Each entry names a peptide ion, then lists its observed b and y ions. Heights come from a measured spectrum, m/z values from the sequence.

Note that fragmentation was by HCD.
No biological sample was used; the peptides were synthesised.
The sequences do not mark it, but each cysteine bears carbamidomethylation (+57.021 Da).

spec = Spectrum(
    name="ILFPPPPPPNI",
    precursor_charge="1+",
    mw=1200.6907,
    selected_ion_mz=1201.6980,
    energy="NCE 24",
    peak_list=[(440.250,3,"y4"),(537.303,4,"y5"),(568.349,2,"b5"),(634.356,41,"y6"),(665.402,3,"b6"),(731.409,17,"y7"),(762.455,1,"b7"),(828.461,100,"y8"),(975.530,6,"y9")]
)

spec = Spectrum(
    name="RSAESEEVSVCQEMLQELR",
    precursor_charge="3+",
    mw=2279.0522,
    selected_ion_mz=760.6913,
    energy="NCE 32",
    peak_list=[(175.119,49,"y1"),(288.203,57,"y2"),(395.172,19,"b7++"),(417.246,42,"y3"),(444.220,16,"b4"),(444.707,7,"b8++"),(488.223,20,"b9++"),(531.252,6,"b5"),(545.304,68,"y4"),(603.784,14,"y9++"),(658.388,65,"y5"),(660.295,44,"b6"),(746.323,19,"b13++"),(888.406,64,"b8"),(918.471,83,"y7"),(975.438,68,"b9"),(1046.530,100,"y8"),(1074.506,69,"b10"),(1206.561,96,"y9"),(1234.537,17,"b11"),(1305.629,12,"y10"),(1392.661,19,"y11")]
)

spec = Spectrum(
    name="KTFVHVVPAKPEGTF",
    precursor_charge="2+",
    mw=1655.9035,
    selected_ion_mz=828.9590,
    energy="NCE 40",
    peak_list=[(166.086,30,"y1"),(230.150,11,"b2"),(267.134,12,"y2"),(324.155,6,"y3"),(377.218,8,"b3"),(453.198,5,"y4"),(454.771,2,"b8++"),(476.287,18,"b4"),(550.251,100,"y5"),(613.346,46,"b5"),(667.385,12,"b12++"),(678.346,21,"y6"),(712.414,48,"b6"),(749.383,3,"y7"),(811.482,29,"b7"),(846.436,24,"y8"),(908.535,2,"b8"),(945.504,7,"y9"),(979.572,4,"b9")]
)